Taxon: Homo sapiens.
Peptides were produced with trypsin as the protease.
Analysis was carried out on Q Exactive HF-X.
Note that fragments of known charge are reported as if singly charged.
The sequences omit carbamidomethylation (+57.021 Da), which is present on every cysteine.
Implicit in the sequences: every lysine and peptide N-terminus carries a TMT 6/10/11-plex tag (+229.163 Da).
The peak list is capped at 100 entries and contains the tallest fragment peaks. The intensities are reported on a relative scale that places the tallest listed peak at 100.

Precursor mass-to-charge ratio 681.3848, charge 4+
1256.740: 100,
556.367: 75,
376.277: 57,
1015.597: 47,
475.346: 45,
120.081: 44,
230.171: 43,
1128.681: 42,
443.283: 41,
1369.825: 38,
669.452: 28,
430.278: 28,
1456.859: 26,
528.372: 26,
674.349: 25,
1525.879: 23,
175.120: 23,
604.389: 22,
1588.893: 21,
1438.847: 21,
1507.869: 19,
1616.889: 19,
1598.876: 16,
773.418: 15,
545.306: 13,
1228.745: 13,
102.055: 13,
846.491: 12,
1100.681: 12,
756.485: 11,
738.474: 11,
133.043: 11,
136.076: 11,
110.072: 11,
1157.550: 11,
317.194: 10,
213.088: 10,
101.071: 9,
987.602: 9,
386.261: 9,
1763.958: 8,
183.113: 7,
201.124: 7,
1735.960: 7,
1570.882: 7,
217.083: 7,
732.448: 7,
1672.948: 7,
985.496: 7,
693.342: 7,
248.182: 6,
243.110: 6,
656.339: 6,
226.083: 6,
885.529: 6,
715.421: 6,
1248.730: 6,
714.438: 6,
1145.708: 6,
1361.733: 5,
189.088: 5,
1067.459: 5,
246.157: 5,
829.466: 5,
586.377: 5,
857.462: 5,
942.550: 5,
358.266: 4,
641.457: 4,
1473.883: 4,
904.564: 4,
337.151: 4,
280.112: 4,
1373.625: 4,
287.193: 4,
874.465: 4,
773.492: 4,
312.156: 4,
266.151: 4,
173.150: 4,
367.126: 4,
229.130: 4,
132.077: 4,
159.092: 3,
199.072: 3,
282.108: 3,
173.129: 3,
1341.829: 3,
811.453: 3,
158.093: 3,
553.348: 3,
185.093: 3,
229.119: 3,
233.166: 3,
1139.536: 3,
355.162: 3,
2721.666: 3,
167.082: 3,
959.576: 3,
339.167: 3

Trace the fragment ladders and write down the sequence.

With a charge of 4+, the precursor at m/z 681.3848 amounts to 2721.510 Da as a neutral molecule.

Take water plus a proton (19.018) as the start and read the y series from the C-terminus:
y1 376.277: +357.259 = K(+229.16)
y2 475.346: +99.069 = V
y3 604.389: +129.043 = E
y4 732.448: +128.059 = Q
y5 846.491: +114.043 = N
y6 959.576: +113.085 = L/I
Subtracting the last y ion from MH+: 1762.94 = a gap, left open

The b series goes from the N-terminus, and its starting value is a proton (1.007):
b1 287.193: +286.186 = G with the terminal +229.16
b3 773.492: +486.299 = possibly E + K(+229.16) (order not shown)
b5 1015.597: +242.105 = possibly N + Q (order not shown)
b6 1128.681: +113.084 = L/I
b7 1256.740: +128.059 = Q
b8 1369.825: +113.085 = L/I
b9 1456.859: +87.034 = S
b10 1616.889: +160.030 = C(+57.02)
b11 1763.958: +147.069 = F

From these steps alone: G[486.299][242.105]LQLSCFLNQEVK. Any L could be I.

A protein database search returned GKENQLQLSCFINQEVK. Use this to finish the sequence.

K[TMT6plex]E accounts for the 486.299 gap (calc. 486.300).
NQ accounts for the 242.105 gap (calc. 242.102).
Whole peptide: calculated 2721.509 Da, measured 2721.510.

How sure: confident, 99%
Annotation:
ion	m/z
b7	1256.740
y1	376.277
b5	1015.597
y2	475.346
Imm-F	120.081
whole tag	230.171
b6	1128.681
b8	1369.825
b9	1456.859
y3	604.389
a10	1588.893
b9-H2O	1438.847
b10	1616.889
b10-H2O	1598.876
a7	1228.745
Imm-E	102.055
y5	846.491
a6	1100.681
Imm-C(cam)	133.043
Imm-Q	101.071
a5	987.602
b11	1763.958
internal LS-H2O	183.113
internal LS	201.124
a11	1735.960
y4	732.448
internal NQ	243.110
y4-NH3	715.421
y4-H2O	714.438
y5-NH3	829.466
y3-H2O	586.377
y6-NH3	942.550
y1-H2O	358.266
b1	287.193
b3	773.492
internal LS-CO	173.129
a8	1341.829
internal EV	229.119
y6	959.576